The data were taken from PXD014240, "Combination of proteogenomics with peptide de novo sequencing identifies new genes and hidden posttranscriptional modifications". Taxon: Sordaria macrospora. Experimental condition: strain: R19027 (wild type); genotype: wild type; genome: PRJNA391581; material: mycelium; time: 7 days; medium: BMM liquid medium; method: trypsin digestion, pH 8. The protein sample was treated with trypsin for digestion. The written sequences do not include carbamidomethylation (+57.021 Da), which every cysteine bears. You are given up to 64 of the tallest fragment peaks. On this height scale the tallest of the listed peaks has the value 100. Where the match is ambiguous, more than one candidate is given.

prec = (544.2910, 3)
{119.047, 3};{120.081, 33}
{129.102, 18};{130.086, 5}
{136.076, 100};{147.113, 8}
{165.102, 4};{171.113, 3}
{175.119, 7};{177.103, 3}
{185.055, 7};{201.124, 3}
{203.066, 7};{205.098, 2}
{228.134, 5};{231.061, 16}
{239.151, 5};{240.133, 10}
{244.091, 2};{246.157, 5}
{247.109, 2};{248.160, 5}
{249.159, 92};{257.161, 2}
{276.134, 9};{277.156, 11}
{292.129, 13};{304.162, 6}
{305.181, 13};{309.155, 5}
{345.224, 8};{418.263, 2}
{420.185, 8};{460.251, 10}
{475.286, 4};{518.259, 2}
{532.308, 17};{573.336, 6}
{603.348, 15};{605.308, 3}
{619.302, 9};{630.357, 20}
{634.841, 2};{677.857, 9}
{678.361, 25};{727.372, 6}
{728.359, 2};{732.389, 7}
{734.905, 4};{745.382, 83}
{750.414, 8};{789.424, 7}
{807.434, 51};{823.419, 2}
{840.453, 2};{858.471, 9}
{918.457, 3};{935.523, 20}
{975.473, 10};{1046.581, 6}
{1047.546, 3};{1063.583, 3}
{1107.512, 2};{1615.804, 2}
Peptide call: YISGFQKGFAGGLGTK
Confidence: firm
Modifications: none
Formula: C76H115N19O21
Theoretical neutral mass: 1629.8515 Da
Precursor error: -0.2 ppm
Residues the ladder does not order: Y1-I2, S3-F5
Marked peaks: 136.08 Y immonium, 249.16 a2, 807.43 y9, 120.08 F immonium, 935.52 y10, 129.10 y1-H2O, 532.31 y6, 603.35 y7, 305.18 y3, 292.13 int(SGF), 277.16 b2, 677.86 y14++, 276.13 int(FQ), 147.11 y1, 420.19 int(SGFQ), 750.41 y8, 789.42 y9-H2O, 228.13 int(GGL), 248.16 y2, 130.09 y1-NH3, 475.29 y5, 177.10 int(GF-CO), 201.12 y4-NH3++, 171.11 int(GL), 1063.58 y11, 418.26 y4, 257.16 int(QK), 205.10 int(GF)